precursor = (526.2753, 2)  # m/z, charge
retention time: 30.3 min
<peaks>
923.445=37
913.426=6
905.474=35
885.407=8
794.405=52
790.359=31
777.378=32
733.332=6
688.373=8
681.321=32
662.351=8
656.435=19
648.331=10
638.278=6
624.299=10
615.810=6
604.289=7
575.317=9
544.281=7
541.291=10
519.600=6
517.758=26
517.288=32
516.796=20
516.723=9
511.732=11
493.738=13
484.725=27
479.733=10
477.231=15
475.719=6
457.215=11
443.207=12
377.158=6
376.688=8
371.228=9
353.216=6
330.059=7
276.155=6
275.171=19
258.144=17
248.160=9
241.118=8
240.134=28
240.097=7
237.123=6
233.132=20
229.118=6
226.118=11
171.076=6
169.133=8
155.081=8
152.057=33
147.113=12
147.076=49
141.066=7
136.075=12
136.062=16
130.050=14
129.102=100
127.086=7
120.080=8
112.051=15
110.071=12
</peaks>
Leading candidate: KEIGFSDKQ
Reliability: 0.99
Formula: C46H74N12O16; Mass error: +1.4 ppm; Matched intensity: 41%; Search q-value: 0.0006; From protein: Carbamoyl-phosphate synthase [ammonia], mitochondrial (CPS1, P31327); Protein's organism: Homo sapiens
Annotation: 794.405 -> y_7, 147.076 -> y_1, 923.445 -> y_8, 905.474 -> b_8, 681.321 -> y_6, 777.378 -> b_7, 240.134 -> b_2-H2O, 517.758 -> p-NH3 2+, 275.171 -> y_2, 258.144 -> b_2, 477.231 -> y_4, 130.050 -> y_1-NH3, 624.299 -> y_5, 371.228 -> b_3, 575.317 -> b_5, 662.351 -> b_6, 241.118 -> b_2-NH3, 120.080 -> F immonium, 353.216 -> b_3-H2O

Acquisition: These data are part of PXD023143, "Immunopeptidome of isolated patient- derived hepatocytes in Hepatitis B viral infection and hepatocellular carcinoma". Source species: Homo sapiens. The sample: extract: HLA-I bound peptides (immunoprecipitation). These are peptides measured without any protease digest. How were the spectra acquired? On Orbitrap Fusion Lumos, using HCD.